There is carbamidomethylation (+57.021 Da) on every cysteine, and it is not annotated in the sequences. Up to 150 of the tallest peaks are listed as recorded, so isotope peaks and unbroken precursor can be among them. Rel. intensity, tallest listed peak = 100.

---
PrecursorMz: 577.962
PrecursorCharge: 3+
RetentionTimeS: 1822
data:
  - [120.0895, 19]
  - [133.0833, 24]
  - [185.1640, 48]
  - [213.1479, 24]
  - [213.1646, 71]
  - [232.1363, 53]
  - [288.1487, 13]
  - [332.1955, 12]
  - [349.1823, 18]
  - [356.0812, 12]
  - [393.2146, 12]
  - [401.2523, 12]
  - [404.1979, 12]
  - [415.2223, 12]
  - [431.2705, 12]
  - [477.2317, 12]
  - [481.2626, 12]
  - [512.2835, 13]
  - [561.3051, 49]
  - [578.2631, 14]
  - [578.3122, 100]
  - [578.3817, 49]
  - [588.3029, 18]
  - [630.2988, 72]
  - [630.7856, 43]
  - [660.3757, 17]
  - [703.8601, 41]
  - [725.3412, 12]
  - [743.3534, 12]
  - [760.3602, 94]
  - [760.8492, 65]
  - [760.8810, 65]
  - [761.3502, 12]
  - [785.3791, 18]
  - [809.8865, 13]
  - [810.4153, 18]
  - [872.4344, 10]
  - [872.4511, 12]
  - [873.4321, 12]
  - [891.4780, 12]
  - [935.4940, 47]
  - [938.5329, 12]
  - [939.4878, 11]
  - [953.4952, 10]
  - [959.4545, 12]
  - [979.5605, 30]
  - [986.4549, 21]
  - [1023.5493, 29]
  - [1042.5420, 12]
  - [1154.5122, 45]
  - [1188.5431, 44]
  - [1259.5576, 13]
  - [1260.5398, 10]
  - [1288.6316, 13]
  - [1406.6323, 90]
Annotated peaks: y2 (232.1363); y4 (404.1979); y6 (588.3029); y7 (725.3412); y8 (872.4344); y10 (986.4549); y12 (1188.5431); y13 (1259.5576); y13++ (630.2988); y14 (1406.6323); y15++ (760.3602); y16++ (809.8865); b2 (213.1646); a2 (185.1640); int. LFA (332.1955); y15++ 13C (760.8492); y15++ 13C2 (761.3502)
Possible identities:
- IVLFASDGGFHLAGDGR	almost certain, 99%
Mods: none
Chemical formula: C78H118N22O23
Calculated mass: 1730.8740 Da
Share of listed intensity explained: 43%
Bonds covered: 11 of 16
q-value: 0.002
Observed mass: 1730.864 Da
Stretches of unproven order: S6-D7, L12-A13, G14-D15, G16-R17

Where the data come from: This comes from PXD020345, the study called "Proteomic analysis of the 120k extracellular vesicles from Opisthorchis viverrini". The sample analysed here came from Opisthorchis viverrini. The study characterises the proteome of purified 120k extracellular vesicles secreted by adult Opisthorchis viverrini liver flukes. The vesicles were split by sequential extraction into surface peptides released by trypsin shaving, intravesicular cargo proteins and membrane proteins. Cargo and membrane proteins were each run on a gel and cut into five slices. Conditions of this sample: material: 120k extracellular vesicles from adult worm excretory/secretory products; medium: RPMI 1640 with 1% glucose; extract: intravesicular cargo proteins (sonication release); fraction: gel slice 2. Protease: trypsin. Tandem mass spectra were obtained on TripleTOF 6600.